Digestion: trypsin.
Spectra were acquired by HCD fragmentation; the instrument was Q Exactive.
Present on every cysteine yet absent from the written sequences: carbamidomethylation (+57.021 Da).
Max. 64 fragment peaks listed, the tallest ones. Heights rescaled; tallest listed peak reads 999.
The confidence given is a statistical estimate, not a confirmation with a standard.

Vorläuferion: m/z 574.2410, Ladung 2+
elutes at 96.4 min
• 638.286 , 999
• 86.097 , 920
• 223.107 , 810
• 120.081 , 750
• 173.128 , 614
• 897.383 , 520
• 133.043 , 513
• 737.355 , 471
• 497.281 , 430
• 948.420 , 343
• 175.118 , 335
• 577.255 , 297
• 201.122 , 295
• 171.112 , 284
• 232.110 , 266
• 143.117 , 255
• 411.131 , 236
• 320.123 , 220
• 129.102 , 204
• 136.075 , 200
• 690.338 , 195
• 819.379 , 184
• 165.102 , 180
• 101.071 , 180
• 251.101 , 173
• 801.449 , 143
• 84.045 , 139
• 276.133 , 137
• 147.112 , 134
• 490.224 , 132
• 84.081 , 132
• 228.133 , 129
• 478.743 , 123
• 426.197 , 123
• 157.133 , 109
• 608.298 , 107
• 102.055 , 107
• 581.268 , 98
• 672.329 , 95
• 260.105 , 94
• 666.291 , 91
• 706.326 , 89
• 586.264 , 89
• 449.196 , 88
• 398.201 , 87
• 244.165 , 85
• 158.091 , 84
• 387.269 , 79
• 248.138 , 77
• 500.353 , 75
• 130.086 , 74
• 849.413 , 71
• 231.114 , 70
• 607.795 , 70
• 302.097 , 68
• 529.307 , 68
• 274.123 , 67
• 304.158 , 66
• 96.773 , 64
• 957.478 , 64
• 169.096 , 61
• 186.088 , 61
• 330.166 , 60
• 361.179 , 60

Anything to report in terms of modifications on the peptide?
The answer is no.

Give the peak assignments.
y6	638.286
a2	223.107
y8	897.383
imm. C(cam)	133.043
y7	737.355
y1	175.118
b3	411.131
imm. Y	136.075
b2	251.101
imm. E-18	84.045
imm. E	102.055
y5	581.268
y8^2	449.196
y1-17	158.091
y2	304.158
y3	361.179

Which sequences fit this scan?
SYCVGGYGER
Probability: 0.90
Further peaks fit a co-eluting peptide: SIEELSGEER (2+, m/z 574.77): b2 201.122, b3 330.166, y4 490.224, y5 577.255, y6 690.338, y7 819.379, y8 948.420